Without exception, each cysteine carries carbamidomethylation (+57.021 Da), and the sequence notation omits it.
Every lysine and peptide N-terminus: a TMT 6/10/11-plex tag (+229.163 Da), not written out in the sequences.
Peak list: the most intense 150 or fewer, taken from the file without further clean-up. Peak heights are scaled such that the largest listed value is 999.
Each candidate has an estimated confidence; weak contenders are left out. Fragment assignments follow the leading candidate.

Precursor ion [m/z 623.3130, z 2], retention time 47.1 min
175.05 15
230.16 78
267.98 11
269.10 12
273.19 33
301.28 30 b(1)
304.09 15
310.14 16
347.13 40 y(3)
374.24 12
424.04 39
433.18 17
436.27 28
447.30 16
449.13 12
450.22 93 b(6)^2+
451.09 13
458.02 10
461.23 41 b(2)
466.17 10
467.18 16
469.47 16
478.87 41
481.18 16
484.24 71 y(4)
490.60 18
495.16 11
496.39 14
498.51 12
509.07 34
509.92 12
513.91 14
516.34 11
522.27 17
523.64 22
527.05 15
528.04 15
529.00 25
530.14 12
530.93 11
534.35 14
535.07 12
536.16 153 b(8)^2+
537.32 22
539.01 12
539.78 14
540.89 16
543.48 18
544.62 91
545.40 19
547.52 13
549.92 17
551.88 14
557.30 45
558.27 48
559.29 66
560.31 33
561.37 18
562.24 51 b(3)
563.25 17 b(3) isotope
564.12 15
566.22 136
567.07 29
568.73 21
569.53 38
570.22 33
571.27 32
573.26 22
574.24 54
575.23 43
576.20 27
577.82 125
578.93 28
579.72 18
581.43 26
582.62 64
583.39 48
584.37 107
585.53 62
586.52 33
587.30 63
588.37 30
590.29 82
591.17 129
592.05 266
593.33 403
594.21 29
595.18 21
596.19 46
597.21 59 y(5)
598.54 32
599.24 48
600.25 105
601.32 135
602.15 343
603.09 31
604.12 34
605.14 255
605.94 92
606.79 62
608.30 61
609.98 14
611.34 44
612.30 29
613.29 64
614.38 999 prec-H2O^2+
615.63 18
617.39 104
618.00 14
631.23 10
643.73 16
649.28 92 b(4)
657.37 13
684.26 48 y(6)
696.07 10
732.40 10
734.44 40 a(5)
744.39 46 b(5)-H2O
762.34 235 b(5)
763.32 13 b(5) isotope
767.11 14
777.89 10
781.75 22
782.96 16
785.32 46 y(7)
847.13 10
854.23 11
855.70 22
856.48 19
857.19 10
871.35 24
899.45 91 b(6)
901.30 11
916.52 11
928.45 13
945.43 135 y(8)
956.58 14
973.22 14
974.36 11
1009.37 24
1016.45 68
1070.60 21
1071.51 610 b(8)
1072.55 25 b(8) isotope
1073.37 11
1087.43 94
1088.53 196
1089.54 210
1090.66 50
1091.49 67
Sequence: ACTSIHGDR
Reliability: 99%
PTMs: only the fixed ones
Formula: C47[13C]4H85N16[15N]O17S
Calculated monoisotopic mass: 1244.6135 Da
Precursor mass error: -1.6 ppm
Observed mass: 1244.611 Da
Cleavage: one end was not made by the enzyme
Order not shown by the fragments: G7-D8

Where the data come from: Sample species: Rattus norvegicus. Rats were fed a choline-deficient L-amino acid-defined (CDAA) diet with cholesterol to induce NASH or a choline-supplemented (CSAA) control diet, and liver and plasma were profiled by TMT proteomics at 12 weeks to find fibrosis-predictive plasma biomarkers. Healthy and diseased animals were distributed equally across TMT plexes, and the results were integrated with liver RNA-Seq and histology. Sample conditions: strain: Han Wistar (RjHan:WI); time: 12 weeks on diet; diet: CDAA and CSAA animals mixed in one TMT plex. The protease here was trypsin. Fragmentation: CID; instrument: Orbitrap Fusion Lumos. Expect fragment mass errors of up to 0.5 m/z.